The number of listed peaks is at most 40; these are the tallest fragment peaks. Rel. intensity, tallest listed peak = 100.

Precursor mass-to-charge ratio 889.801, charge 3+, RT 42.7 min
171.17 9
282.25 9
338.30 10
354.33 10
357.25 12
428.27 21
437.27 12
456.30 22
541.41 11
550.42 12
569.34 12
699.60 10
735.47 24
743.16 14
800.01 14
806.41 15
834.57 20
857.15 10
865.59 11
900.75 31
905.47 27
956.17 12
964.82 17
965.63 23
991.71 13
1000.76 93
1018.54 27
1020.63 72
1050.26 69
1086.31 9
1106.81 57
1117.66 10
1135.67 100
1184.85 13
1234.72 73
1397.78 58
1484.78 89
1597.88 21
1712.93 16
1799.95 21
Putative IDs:
* GLEGVLVAESDLSYVDGEVGKLVYR (0.99)
Explained intensity: 88%
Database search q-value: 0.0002
Order not fixed by the main ion series: G1-L2, G17-E18, G20-K21, Y24-R25
Explained peaks:
* 171.17 = b2
* 282.25 = b3-H2O
* 338.30 = y2
* 357.25 = b4
* 428.27 = a5
* 437.27 = y3
* 456.30 = b5
* 541.41 = a6
* 550.42 = y4
* 569.34 = b6
* 699.60 = y12 2+
* 735.47 = y6
* 743.16 = y13 2+
* 834.57 = y7
* 857.15 = y15 2+
* 900.75 = y16 2+
* 956.17 = y17-H2O 2+
* 964.82 = y17 2+
* 991.71 = y18-H2O 2+
* 1000.76 = y18 2+
* 1020.63 = y9
* 1050.26 = y19 2+
* 1106.81 = y20 2+
* 1117.66 = y10-H2O
* 1135.67 = y10
* 1184.85 = y22 2+
* 1234.72 = y11
* 1397.78 = y12
* 1484.78 = y13
* 1597.88 = y14
* 1712.93 = y15
* 1799.95 = y16

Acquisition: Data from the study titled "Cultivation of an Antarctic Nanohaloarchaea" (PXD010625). Sample conditions: run type: fraction series; organism: Candidatus Nanohaloarchaeum antarcticus with Halorubrum lacusprofundi (enrichment co-culture); material: cells (whole cell protein extract); extract: SDS-PAGE gel slice, in-gel trypsin digest; fraction: gel slice below 52 kDa. The proteins underwent trypsin digestion. Spectra were acquired on Orbitrap Fusion Lumos. Fragment tolerance: 0.5 m/z.